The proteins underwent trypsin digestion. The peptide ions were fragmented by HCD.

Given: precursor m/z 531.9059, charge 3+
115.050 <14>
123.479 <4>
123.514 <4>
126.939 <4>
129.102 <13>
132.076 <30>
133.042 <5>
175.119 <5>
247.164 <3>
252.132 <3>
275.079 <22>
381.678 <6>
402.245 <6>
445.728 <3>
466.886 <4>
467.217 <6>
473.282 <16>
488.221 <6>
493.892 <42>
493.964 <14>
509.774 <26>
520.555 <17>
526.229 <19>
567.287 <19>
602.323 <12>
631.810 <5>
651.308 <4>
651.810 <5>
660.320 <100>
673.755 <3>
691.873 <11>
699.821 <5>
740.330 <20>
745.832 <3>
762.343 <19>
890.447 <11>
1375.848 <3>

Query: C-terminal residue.
That is arginine (R).

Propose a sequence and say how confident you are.
NC(+57.02)GEDKKC(+57.02)EANLR, 99%

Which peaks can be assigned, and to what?
m/z 660.320: y11++
m/z 493.892: y12+++
m/z 509.774: y8++
m/z 275.079: b2+
m/z 740.330: y12++
m/z 762.343: y6+
m/z 526.229: precursor-NH3+++
m/z 567.287: y9++
m/z 473.282: y4+
m/z 602.323: y5+
m/z 890.447: y7+
m/z 381.678: y6++
m/z 402.245: y3+
m/z 631.810: y10++
m/z 651.810: y11-NH3++
m/z 133.042: Imm-C(cam)
m/z 175.119: y1+
m/z 651.308: y11-H2O++
m/z 445.728: y7++